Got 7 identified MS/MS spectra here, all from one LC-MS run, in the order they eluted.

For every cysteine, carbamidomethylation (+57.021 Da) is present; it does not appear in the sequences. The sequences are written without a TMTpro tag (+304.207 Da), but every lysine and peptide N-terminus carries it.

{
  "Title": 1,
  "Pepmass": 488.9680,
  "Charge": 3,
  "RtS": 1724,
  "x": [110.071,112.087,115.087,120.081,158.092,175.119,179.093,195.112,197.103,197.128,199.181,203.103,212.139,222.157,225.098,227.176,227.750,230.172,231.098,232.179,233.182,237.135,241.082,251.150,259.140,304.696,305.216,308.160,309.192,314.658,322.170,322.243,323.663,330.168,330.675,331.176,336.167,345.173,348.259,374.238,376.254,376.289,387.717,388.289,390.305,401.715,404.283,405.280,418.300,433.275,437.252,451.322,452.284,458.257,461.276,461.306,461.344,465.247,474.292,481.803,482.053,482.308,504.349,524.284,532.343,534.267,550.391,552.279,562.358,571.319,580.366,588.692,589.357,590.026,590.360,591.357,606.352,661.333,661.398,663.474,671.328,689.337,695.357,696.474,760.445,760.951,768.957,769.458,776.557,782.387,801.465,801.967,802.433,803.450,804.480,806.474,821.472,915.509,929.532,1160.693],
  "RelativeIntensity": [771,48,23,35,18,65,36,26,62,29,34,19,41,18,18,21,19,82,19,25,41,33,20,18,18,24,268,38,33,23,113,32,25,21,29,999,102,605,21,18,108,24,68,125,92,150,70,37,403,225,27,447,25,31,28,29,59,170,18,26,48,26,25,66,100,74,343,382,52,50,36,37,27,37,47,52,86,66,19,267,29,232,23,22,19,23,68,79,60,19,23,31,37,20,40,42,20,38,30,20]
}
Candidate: CSHLLVK
Conf.: 99%
Chemical formula: C53[13C]14H115N13[15N]4O16S | From protein: Peptidyl-prolyl cis-trans isomerase NIMA-interacting 1 (PIN1, Q13526) | Order not shown by the fragments: none
Peak assignments:
110.07  imm. H
197.10  int(SH-CO)
199.18  int(LL-CO)
225.10  int(SH)
227.18  int(LL)
251.15  int(HL)
305.22  whole tag
336.17  b3-H2O++
345.17  b3++
401.72  b4++
437.25  a1+
451.32  y1+
458.26  b5++
465.25  b1+
524.28  a2+
534.27  b2-H2O+
550.39  y2+
552.28  b2+
663.47  y3+
671.33  b3-H2O+
689.34  b3+
776.56  y4+
915.51  b5+

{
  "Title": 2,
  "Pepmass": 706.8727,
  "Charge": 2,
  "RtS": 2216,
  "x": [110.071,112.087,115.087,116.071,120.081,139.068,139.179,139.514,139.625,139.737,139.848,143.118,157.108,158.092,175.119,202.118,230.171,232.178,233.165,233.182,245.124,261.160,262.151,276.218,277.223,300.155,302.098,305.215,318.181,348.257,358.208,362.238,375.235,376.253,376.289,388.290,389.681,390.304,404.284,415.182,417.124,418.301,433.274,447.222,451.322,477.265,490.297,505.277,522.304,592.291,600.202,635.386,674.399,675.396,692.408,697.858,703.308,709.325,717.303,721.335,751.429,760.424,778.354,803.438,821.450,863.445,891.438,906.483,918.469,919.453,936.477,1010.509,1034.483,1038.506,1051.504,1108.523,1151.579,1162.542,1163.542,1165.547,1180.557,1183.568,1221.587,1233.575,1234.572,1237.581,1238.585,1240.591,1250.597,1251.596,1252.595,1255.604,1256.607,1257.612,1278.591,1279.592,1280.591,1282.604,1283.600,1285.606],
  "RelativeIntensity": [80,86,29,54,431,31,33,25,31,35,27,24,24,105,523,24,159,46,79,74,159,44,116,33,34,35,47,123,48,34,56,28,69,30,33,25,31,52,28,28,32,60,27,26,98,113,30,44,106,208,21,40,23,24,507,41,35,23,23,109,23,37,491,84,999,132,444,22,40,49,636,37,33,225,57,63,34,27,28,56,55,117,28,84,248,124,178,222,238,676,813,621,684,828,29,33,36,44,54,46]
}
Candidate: GDDEGIFISR
Conf.: 99%
Chemical formula: C55[13C]7H98N14[15N]2O21 | From protein: Protein scribble homolog (SCRIB, Q14160) | Order not shown by the fragments: none
Peak assignments:
112.09  imm. R-NH3
120.08  imm. F
157.11  y1-H2O+
158.09  y1-NH3+
175.12  y1+
233.17  int(IF-CO)
245.12  y2-NH3+
261.16  int(IF)
262.15  y2+
300.16  int(EGI)
302.10  int(DEG)
305.22  whole tag
318.18  int(GIF)
358.21  y3-NH3+
362.24  b1+
375.24  y3+
415.18  int(DEGI)
417.12  int(DDEG)
447.22  int(EGIF)
477.27  b2+
505.28  y4-NH3+
522.30  y4+
592.29  b3+
635.39  y5+
674.40  y6-H2O+
692.41  y6+
697.86  p-H2O++
721.34  b4+
778.35  b5+
803.44  y7-H2O+
821.45  y7+
863.45  a6+
891.44  b6+
918.47  y8-H2O+
919.45  y8-NH3+
936.48  y8+
1010.51  a7+
1034.48  y9-NH3+
1038.51  b7+
1051.50  y9+
1151.58  b8+

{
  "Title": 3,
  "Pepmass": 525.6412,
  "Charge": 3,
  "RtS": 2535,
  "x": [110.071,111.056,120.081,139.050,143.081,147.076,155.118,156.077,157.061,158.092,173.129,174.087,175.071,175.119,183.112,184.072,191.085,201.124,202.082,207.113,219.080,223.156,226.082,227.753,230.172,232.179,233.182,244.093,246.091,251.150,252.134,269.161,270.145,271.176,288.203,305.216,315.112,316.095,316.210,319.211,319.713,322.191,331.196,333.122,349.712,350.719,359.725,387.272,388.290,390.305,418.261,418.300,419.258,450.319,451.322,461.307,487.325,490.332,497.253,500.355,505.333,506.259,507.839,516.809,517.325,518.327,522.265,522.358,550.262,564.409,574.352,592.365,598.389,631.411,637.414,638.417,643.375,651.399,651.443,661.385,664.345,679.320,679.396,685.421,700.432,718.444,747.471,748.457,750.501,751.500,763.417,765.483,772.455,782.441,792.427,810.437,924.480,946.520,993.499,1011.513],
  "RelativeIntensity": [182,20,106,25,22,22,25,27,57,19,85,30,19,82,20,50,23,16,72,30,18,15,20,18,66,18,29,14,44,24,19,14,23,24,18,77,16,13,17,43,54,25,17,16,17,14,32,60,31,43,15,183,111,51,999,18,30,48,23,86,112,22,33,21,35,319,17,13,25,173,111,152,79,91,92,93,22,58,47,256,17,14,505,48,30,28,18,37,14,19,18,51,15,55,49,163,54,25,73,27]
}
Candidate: LSSSMNSIK
Conf.: 99%
Chemical formula: C55[13C]14H121N13[15N]4O21S | From protein: ELKS/Rab6-interacting/CAST family member 1 (ERC1, Q8IUD2) | Order not shown by the fragments: none
Peak assignments:
147.08  int(SS-CO)
157.06  int(SS-H2O)
173.13  int(SI-CO)
174.09  int(NS-CO)
175.07  int(SS)
183.11  int(SI-H2O)
184.07  int(NS-H2O)
191.09  int(SM-CO)
201.12  int(SI)
202.08  int(NS)
219.08  int(SM)
246.09  int(MN)
305.22  whole tag
315.11  int(SMN-H2O)
333.12  int(SMN)
390.31  a1+
418.30  b1+
451.32  y1+
487.33  b2-H2O+
505.33  b2+
564.41  y2+
574.35  b3-H2O+
592.37  b3+
651.40  a4+
651.44  y3+
661.39  b4-H2O+
679.40  b4+
747.47  y4-H2O+
748.46  y4-NH3+
765.48  y4+
782.44  a5+
792.43  b5-H2O+
810.44  b5+
924.48  b6+
993.50  b7-H2O+
1011.51  b7+

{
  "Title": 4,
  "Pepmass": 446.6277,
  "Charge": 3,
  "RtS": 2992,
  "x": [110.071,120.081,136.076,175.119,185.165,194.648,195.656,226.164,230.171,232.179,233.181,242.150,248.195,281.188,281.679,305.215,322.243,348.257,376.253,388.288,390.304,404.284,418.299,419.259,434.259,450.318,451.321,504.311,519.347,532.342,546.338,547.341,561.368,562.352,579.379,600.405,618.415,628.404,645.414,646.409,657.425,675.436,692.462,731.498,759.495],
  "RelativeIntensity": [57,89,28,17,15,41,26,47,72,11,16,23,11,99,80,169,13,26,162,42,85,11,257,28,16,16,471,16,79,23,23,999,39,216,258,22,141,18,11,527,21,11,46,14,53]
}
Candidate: ELVLAGK
Conf.: 90%
Chemical formula: C49[13C]14H110N10[15N]4O16 | From protein: Dynactin subunit 4 (DCTN4, Q9UJW0) | Order not shown by the fragments: A5-G6
Peak assignments:
226.16  y1++
242.15  int(LAG)
281.68  y3-NH3++
305.22  whole tag
434.26  b1+
451.32  y1+
519.35  a2+
547.34  b2+
561.37  y3-H2O+
562.35  y3-NH3+
579.38  y3+
618.42  a3+
628.40  b3-H2O+
646.41  b3+
675.44  y4-NH3+
692.46  y4+
731.50  a4+
759.50  b4+

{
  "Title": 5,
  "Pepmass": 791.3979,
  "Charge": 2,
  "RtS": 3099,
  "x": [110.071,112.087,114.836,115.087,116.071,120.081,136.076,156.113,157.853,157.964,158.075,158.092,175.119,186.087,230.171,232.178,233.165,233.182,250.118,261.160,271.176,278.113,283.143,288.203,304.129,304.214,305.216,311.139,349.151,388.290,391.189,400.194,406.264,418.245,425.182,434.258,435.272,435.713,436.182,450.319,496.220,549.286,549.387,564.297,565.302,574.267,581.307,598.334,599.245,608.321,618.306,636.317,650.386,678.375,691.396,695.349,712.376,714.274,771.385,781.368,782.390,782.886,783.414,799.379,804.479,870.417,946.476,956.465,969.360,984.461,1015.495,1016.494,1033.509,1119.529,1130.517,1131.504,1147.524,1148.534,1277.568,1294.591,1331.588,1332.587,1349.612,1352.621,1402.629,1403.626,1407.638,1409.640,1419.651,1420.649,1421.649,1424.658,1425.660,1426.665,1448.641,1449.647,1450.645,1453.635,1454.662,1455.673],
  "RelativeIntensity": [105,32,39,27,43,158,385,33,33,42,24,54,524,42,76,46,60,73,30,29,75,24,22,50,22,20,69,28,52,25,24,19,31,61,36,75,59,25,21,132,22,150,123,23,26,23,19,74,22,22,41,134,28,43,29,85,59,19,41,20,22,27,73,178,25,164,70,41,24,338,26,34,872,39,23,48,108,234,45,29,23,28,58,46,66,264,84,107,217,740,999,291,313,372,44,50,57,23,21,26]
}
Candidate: EDSYANYFIR
Conf.: 99%
Chemical formula: C66[13C]7H105N15[15N]2O22 | Order not shown by the fragments: none
Peak assignments:
112.09  imm. R-NH3
120.08  imm. F
136.08  imm. Y
158.09  y1-NH3+
175.12  y1+
186.09  int(AN)
233.17  int(FI-CO)
250.12  int(NY-CO)
261.16  int(FI)
271.18  y2-NH3+
278.11  int(NY)
283.14  int(YF-CO)
288.20  y2+
305.22  whole tag
311.14  int(YF)
349.15  int(YAN)
406.26  a1+
418.25  y3-NH3+
425.18  int(NYF)
434.26  b1+
435.27  y3+
436.18  int(SYAN)
496.22  int(ANYF)
549.29  b2+
581.31  y4-NH3+
598.33  y4+
608.32  a3+
618.31  b3-H2O+
636.32  b3+
695.35  y5-NH3+
712.38  y5+
771.39  a4+
781.37  b4-H2O+
782.39  p-H2O++
782.89  p-NH3++
783.41  y6+
799.38  b4+
870.42  b5+
946.48  y7+
956.47  a6+
984.46  b6+
1015.50  y8-H2O+
1016.49  y8-NH3+
1033.51  y8+
1119.53  a7+
1131.50  y9-NH3+
1147.52  b7+
1148.53  y9+
1277.57  b8-NH3+
1294.59  b8+

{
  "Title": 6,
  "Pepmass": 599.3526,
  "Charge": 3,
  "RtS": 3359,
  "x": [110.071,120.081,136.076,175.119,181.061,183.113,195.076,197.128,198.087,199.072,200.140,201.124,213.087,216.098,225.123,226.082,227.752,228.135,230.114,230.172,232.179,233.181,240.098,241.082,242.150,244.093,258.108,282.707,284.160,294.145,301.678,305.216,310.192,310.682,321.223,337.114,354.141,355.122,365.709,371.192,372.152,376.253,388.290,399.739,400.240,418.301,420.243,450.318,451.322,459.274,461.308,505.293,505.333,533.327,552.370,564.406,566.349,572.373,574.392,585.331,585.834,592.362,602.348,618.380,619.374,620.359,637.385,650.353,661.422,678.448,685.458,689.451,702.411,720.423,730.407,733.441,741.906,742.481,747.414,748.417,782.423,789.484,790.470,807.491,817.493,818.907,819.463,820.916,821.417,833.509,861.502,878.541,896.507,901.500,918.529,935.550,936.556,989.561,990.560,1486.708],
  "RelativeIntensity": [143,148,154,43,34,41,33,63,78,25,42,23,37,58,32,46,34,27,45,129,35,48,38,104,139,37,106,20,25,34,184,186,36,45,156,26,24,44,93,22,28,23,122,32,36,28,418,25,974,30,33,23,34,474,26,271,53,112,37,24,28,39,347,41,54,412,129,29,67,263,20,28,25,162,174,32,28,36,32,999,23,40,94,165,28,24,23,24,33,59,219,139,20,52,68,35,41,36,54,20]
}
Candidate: DLSQLQENLK
Conf.: 99%
Chemical formula: C66[13C]14H136N16[15N]4O25 | From protein: Cell division cycle and apoptosis regulator protein 1 (CCAR1, Q8IX12) | Order not shown by the fragments: none
Peak assignments:
183.11  int(LS-H2O)
198.09  int(SQ-H2O)
200.14  int(NL-CO)
201.12  int(LS)
216.10  int(SQ)
226.08  int(EN-H2O)
228.14  int(NL)
230.11  int(QE-CO)
240.10  int(QE-H2O)
242.15  int(QL)
244.09  int(EN)
258.11  int(QE)
282.71  y2++
305.22  whole tag
354.14  int(QEN-H2O)
371.19  int(LQE)
372.15  int(QEN)
420.24  b1+
451.32  y1+
459.27  y5-H2O++
505.33  a2+
533.33  b2+
564.41  y2+
592.36  a3+
602.35  b3-H2O+
620.36  b3+
661.42  y3-NH3+
678.45  y3+
720.42  a4+
730.41  b4-H2O+
748.42  b4+
789.48  y4-H2O+
790.47  y4-NH3+
807.49  y4+
833.51  a5+
861.50  b5+
918.53  y5-NH3+
935.55  y5+
936.56  y5+ M+1
989.56  b6+

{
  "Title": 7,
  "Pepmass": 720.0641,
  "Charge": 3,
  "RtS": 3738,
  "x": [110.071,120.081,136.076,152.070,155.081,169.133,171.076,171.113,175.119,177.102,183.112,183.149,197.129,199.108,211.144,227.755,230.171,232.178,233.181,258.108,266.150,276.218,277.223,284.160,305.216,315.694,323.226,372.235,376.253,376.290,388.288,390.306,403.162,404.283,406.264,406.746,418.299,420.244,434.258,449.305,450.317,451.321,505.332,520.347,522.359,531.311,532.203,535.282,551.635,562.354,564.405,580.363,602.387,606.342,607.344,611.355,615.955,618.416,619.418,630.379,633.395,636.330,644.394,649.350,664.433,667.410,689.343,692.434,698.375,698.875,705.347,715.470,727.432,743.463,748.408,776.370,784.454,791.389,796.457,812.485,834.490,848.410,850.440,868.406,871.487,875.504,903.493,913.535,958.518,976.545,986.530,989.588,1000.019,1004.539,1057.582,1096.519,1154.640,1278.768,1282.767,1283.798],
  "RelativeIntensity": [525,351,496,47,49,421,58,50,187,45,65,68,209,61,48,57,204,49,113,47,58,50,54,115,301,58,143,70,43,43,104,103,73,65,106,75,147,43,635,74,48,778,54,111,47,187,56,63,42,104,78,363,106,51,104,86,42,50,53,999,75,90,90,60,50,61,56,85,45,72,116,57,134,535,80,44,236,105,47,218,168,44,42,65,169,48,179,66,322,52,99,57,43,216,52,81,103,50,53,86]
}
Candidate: EPVICTPVSSGFEK
Conf.: 99%
Chemical formula: C84[13C]14H158N18[15N]4O29S | From protein: Gem-associated protein 5 (GEMIN5, Q8TEQ6) | Order not shown by the fragments: none
Peak assignments:
120.08  imm. F
169.13  int(PV-CO)
171.11  int(TP-CO)
197.13  int(PV)
199.11  int(TP)
266.15  int(PVS-H2O)
284.16  int(PVS)
305.22  whole tag
406.26  a1+
434.26  b1+
451.32  y1+
531.31  b2+
562.35  y2-H2O+
580.36  y2+
602.39  a3+
630.38  b3+
715.47  a4+
727.43  y3+
743.46  b4+
784.45  y4+
871.49  y5+
875.50  a5+
903.49  b5+
958.52  y6+
976.55  a6+
986.53  b6-H2O+
1004.54  b6+
1057.58  y7+
1154.64  y8+

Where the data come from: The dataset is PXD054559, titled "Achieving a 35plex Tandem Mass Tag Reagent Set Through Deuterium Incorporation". Sample species: Homo sapiens. Conditions of this sample: material: cells. Cleaved with trypsin. Note that fragmentation was by HCD.